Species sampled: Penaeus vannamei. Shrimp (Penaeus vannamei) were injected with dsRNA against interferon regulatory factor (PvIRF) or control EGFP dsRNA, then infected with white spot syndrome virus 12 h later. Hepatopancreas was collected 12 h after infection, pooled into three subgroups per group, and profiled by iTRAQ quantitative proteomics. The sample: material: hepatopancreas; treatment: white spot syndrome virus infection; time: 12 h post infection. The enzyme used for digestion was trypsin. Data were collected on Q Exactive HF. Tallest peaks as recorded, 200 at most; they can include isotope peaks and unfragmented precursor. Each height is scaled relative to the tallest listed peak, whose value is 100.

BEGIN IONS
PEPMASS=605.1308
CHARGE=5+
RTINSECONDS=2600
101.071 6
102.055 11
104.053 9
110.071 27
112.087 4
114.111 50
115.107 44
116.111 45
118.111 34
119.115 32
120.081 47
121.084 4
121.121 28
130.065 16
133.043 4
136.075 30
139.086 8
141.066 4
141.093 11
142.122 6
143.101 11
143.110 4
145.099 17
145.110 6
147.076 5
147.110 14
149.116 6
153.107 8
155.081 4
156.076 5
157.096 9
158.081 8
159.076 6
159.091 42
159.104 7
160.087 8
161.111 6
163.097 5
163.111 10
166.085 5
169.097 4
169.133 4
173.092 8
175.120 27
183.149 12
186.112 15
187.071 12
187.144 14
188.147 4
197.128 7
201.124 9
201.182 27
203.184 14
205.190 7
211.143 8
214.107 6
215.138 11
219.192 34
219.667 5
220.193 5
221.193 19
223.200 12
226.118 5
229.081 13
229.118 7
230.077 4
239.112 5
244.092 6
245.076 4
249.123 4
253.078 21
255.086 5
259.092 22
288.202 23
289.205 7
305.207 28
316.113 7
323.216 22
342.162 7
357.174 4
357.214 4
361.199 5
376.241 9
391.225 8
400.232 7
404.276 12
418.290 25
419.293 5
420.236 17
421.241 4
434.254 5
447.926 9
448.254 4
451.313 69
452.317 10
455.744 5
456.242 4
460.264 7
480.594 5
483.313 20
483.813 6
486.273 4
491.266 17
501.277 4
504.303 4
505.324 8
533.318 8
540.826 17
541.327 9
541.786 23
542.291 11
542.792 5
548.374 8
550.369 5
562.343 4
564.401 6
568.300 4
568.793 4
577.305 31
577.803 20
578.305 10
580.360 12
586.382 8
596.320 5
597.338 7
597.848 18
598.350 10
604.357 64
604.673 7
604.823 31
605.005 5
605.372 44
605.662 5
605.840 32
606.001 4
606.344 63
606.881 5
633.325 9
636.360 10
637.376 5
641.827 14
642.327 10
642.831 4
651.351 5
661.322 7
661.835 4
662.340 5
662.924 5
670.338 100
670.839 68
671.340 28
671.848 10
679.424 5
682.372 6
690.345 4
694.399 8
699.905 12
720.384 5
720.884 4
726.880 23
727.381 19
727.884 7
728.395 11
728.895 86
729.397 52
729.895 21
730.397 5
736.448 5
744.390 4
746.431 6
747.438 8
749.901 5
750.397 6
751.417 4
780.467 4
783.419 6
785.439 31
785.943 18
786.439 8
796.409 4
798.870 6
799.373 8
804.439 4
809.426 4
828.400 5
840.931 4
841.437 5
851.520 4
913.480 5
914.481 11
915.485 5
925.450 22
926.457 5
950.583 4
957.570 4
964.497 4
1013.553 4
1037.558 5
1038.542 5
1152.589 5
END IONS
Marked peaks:
ion	m/z
y1 +R	175.120
y3 +PQ	400.232
y4³⁺ +R	186.112
y6²⁺ +QP	391.225
y7²⁺ +E	455.744
y8²⁺ +A	491.266
y9²⁺ +T	541.786
y10²⁺ +A	577.305
y11²⁺ +E	641.827
y12²⁺ +G	670.338
y13²⁺ +L	726.880
y14²⁺ +L	783.419
y15²⁺ +D	840.931
y16²⁺ +F	914.481
b1 +(itraq8)-D	420.236
b2 +L	533.318
b3²⁺ +K(itraq8)	483.313
b4²⁺ +D	540.826
b5²⁺ +N	597.848
b7²⁺ +FD	728.895
b8²⁺ +L	785.439
y5-NH3	636.360
y8-NH3	964.497
y10-H2O²⁺	568.300
y10-NH3²⁺	568.793
y11-NH3²⁺	633.325
y12-H2O²⁺	661.322
y12-NH3²⁺	661.835
b7-NH3²⁺	720.384
a2	505.324
Imm-Q	101.071
Imm-E	102.055
Imm-R-NH3	112.087
reporter ion	114.111
reporter ion	115.107
reporter ion	116.111
reporter ion	118.111
reporter ion	119.115
reporter ion	121.121
b1 isotope	421.241
y7²⁺ isotope	456.242
b3²⁺ isotope	483.813
b4²⁺ isotope	541.327
y9²⁺ isotope	542.291
y9²⁺ 2nd isotope	542.792
y10²⁺ isotope	577.803
y10²⁺ 2nd isotope	578.305
b5²⁺ isotope	598.350
y11²⁺ isotope	642.327
y11²⁺ 2nd isotope	642.831
y12-NH3²⁺ isotope	662.340
y12²⁺ isotope	670.839
y12²⁺ 2nd isotope	671.340
y12²⁺ 3rd isotope	671.848
b7-NH3²⁺ isotope	720.884
y13²⁺ isotope	727.381
y13²⁺ 2nd isotope	727.884
b7²⁺ isotope	729.397
b7²⁺ 2nd isotope	729.895
b7²⁺ 3rd isotope	730.397
b8²⁺ isotope	785.943
b8²⁺ 2nd isotope	786.439
y15²⁺ isotope	841.437
Rank 1: (itraq8)-DLK(itraq8)DNFDLLGEATAEQPRPQR, probability 0.99
Chemical formula: C117[13C]14H213N37[15N]2O42; Calculated monoisotopic mass: 3020.6141 Da; Mass error: +1.2 ppm; Intensity explained: 44%; Bond coverage: 18 of 20; Protein: RING-type domain-containing protein (C7M84_008865, A0A3R7M4L1); Species: Penaeus vannamei; Observed mass: 3020.618 Da; Order not shown by the fragments: Q16-P17, P19-Q20